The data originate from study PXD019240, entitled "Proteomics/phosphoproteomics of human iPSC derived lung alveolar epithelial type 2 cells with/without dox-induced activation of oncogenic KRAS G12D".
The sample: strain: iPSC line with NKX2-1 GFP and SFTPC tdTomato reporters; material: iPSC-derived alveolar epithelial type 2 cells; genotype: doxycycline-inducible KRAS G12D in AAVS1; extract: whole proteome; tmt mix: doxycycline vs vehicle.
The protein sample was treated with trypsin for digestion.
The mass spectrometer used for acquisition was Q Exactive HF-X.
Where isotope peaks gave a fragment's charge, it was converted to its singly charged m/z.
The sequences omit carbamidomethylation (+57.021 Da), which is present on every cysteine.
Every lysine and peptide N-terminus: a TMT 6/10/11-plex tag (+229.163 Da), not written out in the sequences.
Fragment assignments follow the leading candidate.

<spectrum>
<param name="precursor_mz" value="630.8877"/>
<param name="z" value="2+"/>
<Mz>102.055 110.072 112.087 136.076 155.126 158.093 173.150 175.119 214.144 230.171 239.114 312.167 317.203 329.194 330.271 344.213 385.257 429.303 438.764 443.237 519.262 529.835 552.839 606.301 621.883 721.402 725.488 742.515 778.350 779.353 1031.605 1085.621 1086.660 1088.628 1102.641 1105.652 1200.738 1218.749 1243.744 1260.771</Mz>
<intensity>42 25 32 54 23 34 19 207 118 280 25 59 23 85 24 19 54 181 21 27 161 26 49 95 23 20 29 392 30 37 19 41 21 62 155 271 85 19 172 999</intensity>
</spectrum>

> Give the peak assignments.
175.12 is y1 +R, 385.26 is y3 +PI, 742.52 is y4 +K, 317.20 is b1 +S, 519.26 is b3 +SD, 438.76 is b4 2+ +K, 1086.66 is b6 +PI, 158.09 is y1-NH3, 725.49 is y4-NH3, 621.88 is p-H2O 2+, 1260.77 is p, 112.09 is imm R-NH3, 230.17 is tag ion

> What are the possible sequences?
SSDKPIR (prob. 0.95)